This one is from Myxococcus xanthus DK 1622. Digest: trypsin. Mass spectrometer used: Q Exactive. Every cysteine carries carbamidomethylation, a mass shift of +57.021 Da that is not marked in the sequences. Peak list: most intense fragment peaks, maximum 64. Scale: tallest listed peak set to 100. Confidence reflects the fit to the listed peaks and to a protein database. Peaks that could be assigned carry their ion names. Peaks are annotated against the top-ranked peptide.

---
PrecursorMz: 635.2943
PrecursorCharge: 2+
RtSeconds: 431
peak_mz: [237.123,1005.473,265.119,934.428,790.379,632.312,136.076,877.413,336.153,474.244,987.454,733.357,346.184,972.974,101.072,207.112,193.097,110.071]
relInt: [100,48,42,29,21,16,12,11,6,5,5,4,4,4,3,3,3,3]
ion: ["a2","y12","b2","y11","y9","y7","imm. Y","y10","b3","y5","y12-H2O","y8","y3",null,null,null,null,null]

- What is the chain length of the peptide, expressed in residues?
  Residue count: 14.

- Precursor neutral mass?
  The calculation (m/z − 1.00728) × 2 returns 1268.574 Da.

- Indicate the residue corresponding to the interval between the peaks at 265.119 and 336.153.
  They sit 71.034 apart, and that matches alanine (A) (residue mass 71.037).

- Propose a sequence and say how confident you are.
  TYAGSGTGTGAGNR
Certainty: high
Next best: -

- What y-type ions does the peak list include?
  y3, y5, y7, y8, y9, y10, y11 and y12.